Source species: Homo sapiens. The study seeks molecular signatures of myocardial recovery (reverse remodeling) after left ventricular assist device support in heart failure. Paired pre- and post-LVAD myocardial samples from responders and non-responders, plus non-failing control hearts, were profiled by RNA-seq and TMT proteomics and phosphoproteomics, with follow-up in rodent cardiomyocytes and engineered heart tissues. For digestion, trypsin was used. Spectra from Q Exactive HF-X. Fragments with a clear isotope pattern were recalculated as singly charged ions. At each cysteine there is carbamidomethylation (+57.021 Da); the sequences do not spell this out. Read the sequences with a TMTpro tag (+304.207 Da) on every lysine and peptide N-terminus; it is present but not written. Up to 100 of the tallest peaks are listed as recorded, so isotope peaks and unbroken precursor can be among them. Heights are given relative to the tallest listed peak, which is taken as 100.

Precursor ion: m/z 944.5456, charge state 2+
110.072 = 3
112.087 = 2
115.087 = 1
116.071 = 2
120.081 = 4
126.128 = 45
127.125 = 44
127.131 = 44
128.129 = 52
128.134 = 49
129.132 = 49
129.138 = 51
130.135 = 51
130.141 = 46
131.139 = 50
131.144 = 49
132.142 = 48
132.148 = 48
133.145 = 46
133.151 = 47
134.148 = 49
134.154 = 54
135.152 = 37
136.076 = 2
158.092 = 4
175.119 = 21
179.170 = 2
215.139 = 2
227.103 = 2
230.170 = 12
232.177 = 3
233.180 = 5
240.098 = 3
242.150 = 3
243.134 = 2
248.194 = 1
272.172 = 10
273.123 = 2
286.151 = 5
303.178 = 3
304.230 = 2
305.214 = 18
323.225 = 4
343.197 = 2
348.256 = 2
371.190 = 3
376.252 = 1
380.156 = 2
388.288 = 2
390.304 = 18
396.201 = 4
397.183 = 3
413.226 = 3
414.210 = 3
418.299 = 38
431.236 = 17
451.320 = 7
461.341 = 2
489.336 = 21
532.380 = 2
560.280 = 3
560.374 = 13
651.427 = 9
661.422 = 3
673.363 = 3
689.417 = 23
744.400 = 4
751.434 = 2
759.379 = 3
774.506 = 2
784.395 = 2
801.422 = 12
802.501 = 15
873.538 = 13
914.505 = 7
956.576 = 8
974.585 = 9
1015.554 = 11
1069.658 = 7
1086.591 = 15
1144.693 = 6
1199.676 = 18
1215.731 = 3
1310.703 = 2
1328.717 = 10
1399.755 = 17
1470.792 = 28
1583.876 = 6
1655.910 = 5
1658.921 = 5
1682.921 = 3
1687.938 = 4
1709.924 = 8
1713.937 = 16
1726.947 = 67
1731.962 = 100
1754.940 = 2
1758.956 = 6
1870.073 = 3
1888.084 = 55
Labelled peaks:
175.119: y1
303.178: y2
431.236: y3
560.280: y4
673.363: y5
744.400: y6
801.422: y7
914.505: y8
1015.554: y9
1086.591: y10
1199.676: y11
1328.717: y12
1399.755: y13
1470.792: y14
418.299: b1
489.336: b2
560.374: b3
689.417: b4
802.501: b5
873.538: b6
974.585: b7
1144.693: b9
1215.731: b10
158.092: y1-NH3
286.151: y2-NH3
413.226: y3-H2O
414.210: y3-NH3
784.395: y7-NH3
1310.703: y12-H2O
956.576: b7-H2O
1069.658: b8-H2O
390.304: a1
461.341: a2
532.380: a3
661.422: a4
774.506: a5
1888.084: parent
215.139: internal TL
242.150: internal LGA
243.134: internal EL
343.197: internal ATLG
371.190: internal LEQ
112.087: immonium R-NH3
305.214: intact tag
126.128: reporter ion
127.125: reporter ion
127.131: reporter ion
128.129: reporter ion
128.134: reporter ion
129.132: reporter ion
129.138: reporter ion
130.135: reporter ion
130.141: reporter ion
131.139: reporter ion
131.144: reporter ion
132.142: reporter ion
132.148: reporter ion
133.145: reporter ion
133.151: reporter ion
134.148: reporter ion
134.154: reporter ion
135.152: reporter ion
Top candidate: LAAELATLGALEQQR
Confidence in the match: confident, 99%
Modifications: only the fixed ones | Calculated monoisotopic mass: 1887.0750 Da | Intensity explained: 81% | Backbone bonds with an ion: 14 of 14 | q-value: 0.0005 | Source protein: Protein FAM98C (FAM98C, Q17RN3) | Protein positions: 46-60 | Measured neutral mass: 1887.077 Da | Stretches of unproven order: none